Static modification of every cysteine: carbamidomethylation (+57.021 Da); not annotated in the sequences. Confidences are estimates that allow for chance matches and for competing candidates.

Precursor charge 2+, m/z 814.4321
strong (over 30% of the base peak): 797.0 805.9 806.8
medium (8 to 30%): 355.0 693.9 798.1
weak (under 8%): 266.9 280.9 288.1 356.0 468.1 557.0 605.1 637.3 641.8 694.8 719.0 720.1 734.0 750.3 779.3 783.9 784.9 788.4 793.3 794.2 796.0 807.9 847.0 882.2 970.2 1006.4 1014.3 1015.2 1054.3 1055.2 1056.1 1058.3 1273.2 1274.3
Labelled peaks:
468.1	y4
605.1	y5
719.0	y6
637.3	y13++
693.9	y14++
750.3	y15++
355.0	b3
1014.3	y9-NH3
793.3	b9-NH3
1006.4	b11-NH3
720.1	y6 13C
794.2	b9-NH3 13C
1015.2	y9-NH3 13C
Sequence: QLLGGGANVVNHGYTK - 0.90
Calculated monoisotopic mass: 1626.8478 Da | Error: +1.1 ppm | Share of listed intensity explained: 19% | Backbone bonds with an ion: 6 of 15 | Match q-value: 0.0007 | Residues the ladder does not order: G4-V10, G13-K16

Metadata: The proteins had been digested by trypsin. Precursors were fragmented using CID. Low-resolution MS/MS; allow 0.5 m/z on fragment masses.